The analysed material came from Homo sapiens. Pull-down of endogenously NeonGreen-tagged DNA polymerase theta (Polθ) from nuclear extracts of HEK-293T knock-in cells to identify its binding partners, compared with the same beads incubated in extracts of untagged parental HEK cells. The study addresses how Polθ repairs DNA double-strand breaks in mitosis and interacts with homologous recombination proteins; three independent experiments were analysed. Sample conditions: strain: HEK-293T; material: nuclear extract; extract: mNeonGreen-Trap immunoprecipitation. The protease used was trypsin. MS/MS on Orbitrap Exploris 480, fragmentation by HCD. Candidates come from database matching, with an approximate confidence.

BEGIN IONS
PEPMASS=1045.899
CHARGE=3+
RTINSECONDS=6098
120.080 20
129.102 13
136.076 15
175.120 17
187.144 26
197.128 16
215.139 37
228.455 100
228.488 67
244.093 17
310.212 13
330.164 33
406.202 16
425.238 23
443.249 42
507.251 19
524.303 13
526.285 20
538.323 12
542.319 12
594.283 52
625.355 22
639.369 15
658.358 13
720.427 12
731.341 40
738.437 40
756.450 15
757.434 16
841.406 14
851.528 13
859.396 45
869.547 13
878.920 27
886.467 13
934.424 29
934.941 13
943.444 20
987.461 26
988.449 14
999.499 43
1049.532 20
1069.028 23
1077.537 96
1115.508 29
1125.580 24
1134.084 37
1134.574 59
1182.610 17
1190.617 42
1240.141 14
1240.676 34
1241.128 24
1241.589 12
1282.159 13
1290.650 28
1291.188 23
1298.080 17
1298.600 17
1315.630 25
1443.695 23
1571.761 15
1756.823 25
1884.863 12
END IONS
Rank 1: LTLDLTVLLGVLQGQQQSLQQGAHSTGSSR
Probability correct: 0.99
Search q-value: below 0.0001
Source protein: Myb-binding protein 1A (MYBBP1A, Q9BQG0)
Location: 1101-1130
Protein's organism: Homo sapiens
Order not fixed by the main ion series: L1-T2, L3-D4, L5-T6, G10-V11, G14-Q15, S18-L19, G22-A23, G27-S29
Explained peaks:
mz,ion
175.120,y1
187.144,a2
197.128,b2-H2O
215.139,b2
310.212,b3-H2O
330.164,int(TLD)
406.202,y4
425.238,b4-H2O
443.249,b4
507.251,y5
538.323,b5-H2O
594.283,y6
639.369,b6-H2O
731.341,y7
738.437,b7-H2O
756.450,b7
841.406,y9-H2O
851.528,b8-H2O
859.396,y9
869.547,b8
878.920,y17++
934.424,y18-NH3++
987.461,y10
999.499,y19++
1069.028,y21-NH3++
1077.537,y21++
1115.508,y11
1125.580,y22-NH3++
1134.084,y22++
1190.617,y23++
1240.141,y24++
1282.159,y25-NH3++
1298.600,y13-NH3
1315.630,y13
1443.695,y14
1571.761,y15
1756.823,y17
1884.863,y18